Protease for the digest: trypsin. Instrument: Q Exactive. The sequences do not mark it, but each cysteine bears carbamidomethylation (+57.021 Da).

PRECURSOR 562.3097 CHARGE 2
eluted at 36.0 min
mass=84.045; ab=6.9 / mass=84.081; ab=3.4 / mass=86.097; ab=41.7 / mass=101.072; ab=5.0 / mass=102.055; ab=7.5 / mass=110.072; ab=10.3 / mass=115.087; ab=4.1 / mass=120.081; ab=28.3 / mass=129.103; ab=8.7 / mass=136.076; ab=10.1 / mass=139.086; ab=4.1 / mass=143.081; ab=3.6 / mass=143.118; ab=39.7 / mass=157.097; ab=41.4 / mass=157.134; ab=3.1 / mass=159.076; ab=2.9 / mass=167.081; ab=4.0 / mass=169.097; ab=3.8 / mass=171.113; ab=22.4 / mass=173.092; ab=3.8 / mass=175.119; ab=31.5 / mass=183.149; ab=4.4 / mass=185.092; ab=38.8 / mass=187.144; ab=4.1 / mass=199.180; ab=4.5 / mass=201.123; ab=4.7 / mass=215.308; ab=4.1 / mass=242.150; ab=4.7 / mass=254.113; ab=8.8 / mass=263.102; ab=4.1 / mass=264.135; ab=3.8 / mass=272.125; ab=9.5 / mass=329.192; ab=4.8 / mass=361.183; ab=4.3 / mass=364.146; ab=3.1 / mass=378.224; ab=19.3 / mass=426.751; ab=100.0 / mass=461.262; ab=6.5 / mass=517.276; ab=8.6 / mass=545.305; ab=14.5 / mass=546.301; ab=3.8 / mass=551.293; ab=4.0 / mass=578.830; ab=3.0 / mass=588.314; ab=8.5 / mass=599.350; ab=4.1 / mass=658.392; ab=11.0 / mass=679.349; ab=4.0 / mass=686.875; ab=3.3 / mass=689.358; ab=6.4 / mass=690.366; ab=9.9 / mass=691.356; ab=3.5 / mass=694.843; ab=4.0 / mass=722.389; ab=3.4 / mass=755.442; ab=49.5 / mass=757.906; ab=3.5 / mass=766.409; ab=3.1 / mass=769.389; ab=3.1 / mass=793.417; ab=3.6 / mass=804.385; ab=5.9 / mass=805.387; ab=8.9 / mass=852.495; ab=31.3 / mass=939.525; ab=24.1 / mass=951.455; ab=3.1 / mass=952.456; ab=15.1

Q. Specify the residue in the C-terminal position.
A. That is arginine (R).

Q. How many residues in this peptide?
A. Number of residues: 11.

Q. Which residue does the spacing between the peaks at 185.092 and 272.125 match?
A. Here the gap is 87.033, a match for serine (S) with its residue mass of 87.032.

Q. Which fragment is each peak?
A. y1 +R at 175.119, y5 at 545.305, y6 +L at 658.392, y7 +P at 755.442, y7++ at 378.224, y8 +P at 852.495, y8++ at 426.751, y9 +S at 939.525, b2 +SP at 185.092, b3 +S at 272.125, y9-H2O++ at 461.262, b2-H2O at 167.081, b3-H2O at 254.113, a2 at 157.097, int(LG-CO) at 143.118, int(LG) at 171.113, int(GLA) at 242.150, immonium E-H2O at 84.045, immonium L/I at 86.097, immonium E at 102.055

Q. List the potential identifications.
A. SPSPPLGLAER - 0.99

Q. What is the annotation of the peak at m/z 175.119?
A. m/z 175.119 is labelled y1, which refers to the last residue (R), charge 1+.

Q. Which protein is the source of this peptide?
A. Integral membrane protein (FRAAL0362, Q0RTR0), residues 269 to 279.

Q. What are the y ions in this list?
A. y1, y5, y6, y7, y8 and y9.